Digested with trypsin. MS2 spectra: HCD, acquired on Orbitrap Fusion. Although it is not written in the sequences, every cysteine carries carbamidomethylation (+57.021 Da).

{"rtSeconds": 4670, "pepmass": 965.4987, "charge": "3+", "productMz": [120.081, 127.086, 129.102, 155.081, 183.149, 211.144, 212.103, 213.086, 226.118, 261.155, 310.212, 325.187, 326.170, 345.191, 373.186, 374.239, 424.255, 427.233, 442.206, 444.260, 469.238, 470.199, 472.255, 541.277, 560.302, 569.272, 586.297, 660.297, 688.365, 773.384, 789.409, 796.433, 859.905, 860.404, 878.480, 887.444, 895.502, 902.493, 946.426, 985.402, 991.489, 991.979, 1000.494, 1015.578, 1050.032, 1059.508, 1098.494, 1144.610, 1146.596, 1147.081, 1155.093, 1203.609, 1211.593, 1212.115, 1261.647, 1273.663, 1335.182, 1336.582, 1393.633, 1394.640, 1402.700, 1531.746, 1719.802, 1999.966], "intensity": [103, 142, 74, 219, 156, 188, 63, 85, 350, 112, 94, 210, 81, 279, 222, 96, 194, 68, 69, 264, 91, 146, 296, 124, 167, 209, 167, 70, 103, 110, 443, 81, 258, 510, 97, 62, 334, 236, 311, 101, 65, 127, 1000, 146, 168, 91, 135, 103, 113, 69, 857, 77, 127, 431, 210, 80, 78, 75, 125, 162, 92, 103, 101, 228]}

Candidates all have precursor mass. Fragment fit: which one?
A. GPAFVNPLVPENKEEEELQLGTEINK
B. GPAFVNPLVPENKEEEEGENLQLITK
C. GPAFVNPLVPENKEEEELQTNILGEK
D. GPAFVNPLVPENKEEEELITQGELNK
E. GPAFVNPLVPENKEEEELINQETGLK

The answer is GPAFVNPLVPENKEEEELITQGELNK, option D. The counts of b and y ions that match are 23 for A, 20 for B, 21 for C, 26 for D and 22 for E.

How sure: 99%
Fragment matches:
ion	m/z
y2 +NK	261.155
y3 +L	374.239
y5 +GE	560.302
y6 +Q	688.365
y7 +T	789.409
y8 +I	902.493
y9 +L	1015.578
y10 +E	1144.610
y11 +E	1273.663
y12 +E	1402.700
y13 +E	1531.746
y15(2+) +NK	887.444
y17 +PE	1999.966
y17(2+)	1000.494
y18(2+) +V	1050.032
y20(2+) +PL	1155.093
y21(2+) +N	1212.115
y22(2+) +V	1261.647
y23(2+) +F	1335.182
b2 +GP	155.081
b3 +A	226.118
b4 +F	373.186
b5 +V	472.255
b6 +N	586.297
b8 +PL	796.433
b9 +V	895.502
y1-18	129.102
y17-18(2+)	991.489
y17-17(2+)	991.979
y21-17(2+)	1203.609
b6-17	569.272
b9-17	878.480
a2	127.086
a4	345.191
a5	444.260
int(PL-28)	183.149
int(PL)	211.144
int(NP)	212.103
int(PLV)	310.212
int(NPL)	325.187
int(VPE)	326.170
int(VNPL)	424.255
int(PENK)	469.238
F immonium	120.081